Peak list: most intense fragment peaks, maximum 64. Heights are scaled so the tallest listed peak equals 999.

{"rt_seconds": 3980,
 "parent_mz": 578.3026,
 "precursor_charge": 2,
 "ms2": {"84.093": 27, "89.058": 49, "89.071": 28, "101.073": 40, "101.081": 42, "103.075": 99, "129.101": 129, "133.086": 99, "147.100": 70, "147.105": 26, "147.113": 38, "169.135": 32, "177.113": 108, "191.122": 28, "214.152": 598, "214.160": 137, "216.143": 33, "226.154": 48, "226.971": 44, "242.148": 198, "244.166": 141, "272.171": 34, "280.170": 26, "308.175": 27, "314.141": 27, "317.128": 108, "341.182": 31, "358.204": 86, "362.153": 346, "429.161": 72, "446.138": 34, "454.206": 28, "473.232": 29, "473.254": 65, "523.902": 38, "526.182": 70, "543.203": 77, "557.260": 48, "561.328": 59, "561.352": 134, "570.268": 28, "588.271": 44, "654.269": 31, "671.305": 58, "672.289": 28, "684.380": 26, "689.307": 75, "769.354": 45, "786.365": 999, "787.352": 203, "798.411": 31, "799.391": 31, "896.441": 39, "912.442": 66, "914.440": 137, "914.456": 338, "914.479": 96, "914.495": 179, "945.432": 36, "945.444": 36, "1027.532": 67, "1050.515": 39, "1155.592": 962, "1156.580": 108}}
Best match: (cam)-AIKPTDDNPK [likely]
Observed mass: 1154.591 Da
Interpreted peaks: y7 = 786.365, prec = 1155.592, a2 = 214.152, y8 = 914.456, b2 = 242.148, y2 = 244.166, y1-H2O = 129.101, y3 = 358.204, int. PTDDN = 543.203, y6 = 689.307, int. PTDD = 429.161, y9 = 1027.532, b8 = 912.442, y6-H2O = 671.305, y2-H2O = 226.154, y5 = 588.271, y8-H2O = 896.441, y1 = 147.113, b7 = 798.411, y3-NH3 = 341.182, y4 = 473.232, y6-NH3 = 672.289

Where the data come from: Experimental condition: organism: Helicobacter pylori. Digestion was done with trypsin.